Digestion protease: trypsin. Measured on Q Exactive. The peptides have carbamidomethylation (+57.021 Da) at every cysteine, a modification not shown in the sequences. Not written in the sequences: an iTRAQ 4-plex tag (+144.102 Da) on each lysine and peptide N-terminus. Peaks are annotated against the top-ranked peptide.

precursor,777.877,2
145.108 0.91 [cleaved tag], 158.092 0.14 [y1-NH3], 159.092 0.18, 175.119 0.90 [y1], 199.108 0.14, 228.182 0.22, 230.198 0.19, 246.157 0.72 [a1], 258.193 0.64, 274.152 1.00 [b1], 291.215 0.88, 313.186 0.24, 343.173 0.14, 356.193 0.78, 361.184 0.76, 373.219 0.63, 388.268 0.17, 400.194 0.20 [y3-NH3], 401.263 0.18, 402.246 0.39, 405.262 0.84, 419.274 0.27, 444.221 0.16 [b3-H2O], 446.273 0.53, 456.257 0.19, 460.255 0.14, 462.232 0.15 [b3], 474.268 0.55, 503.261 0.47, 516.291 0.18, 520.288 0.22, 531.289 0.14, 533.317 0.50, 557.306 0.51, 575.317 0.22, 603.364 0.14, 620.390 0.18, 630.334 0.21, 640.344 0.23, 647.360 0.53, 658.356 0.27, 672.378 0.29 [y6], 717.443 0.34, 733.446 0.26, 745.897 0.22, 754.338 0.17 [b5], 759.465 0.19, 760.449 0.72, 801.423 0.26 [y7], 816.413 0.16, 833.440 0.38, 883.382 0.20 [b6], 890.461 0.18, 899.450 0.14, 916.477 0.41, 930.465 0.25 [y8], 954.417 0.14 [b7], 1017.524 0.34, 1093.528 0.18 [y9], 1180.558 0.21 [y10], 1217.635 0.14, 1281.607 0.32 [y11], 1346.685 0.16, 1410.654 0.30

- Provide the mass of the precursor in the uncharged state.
  The m/z less the proton mass (1.00728), all multiplied by 2, is 1553.739 Da.

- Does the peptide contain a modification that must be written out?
  No, none.

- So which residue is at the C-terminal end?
  Arginine (R)

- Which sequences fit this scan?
  ETSYEEALANQR, probability 99%

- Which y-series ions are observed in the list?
  y1, y6, y7, y8, y9, y10 and y11.